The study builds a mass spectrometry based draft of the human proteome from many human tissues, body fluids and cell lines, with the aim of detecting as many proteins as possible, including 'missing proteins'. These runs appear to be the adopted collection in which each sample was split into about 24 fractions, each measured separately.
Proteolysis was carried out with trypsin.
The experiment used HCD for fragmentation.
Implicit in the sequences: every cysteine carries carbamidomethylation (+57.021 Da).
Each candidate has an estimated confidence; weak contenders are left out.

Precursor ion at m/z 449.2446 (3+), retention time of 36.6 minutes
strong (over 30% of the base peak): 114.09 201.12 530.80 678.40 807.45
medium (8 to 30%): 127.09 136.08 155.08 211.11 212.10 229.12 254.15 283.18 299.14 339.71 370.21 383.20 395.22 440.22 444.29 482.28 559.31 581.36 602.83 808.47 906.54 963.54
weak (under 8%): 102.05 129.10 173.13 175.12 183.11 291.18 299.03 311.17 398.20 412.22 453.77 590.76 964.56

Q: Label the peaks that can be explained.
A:
- 175.12: y1+
- 444.29: y4+
- 581.36: y5+
- 291.18: y5++
- 678.40: y6+
- 339.71: y6++
- 807.45: y7+
- 453.77: y8++
- 963.54: y9+
- 482.28: y9++
- 530.80: y10++
- 559.31: y11++
- 602.83: y12++
- 229.12: b2+
- 383.20: b4+
- 440.22: b5+
- 395.22: y7-H2O++
- 211.11: b2-H2O+
- 114.09: a1+
- 201.12: a2+
- 412.22: a5+
- 127.09: int(GP-CO)
- 155.08: int(GP)
- 212.10: int(GPG)
- 254.15: int(PGV)
- 299.14: int(SGPG)
- 311.17: int(GPGV)
- 102.05: immonium E

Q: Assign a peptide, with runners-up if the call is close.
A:
* (ac)-VSGPGVEPHGVLR, 0.99

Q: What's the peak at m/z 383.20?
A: The annotation at m/z 383.20 is b4+, which stands for the first 4 residues (VSGP), charge 1+.

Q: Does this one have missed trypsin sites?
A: None were missed.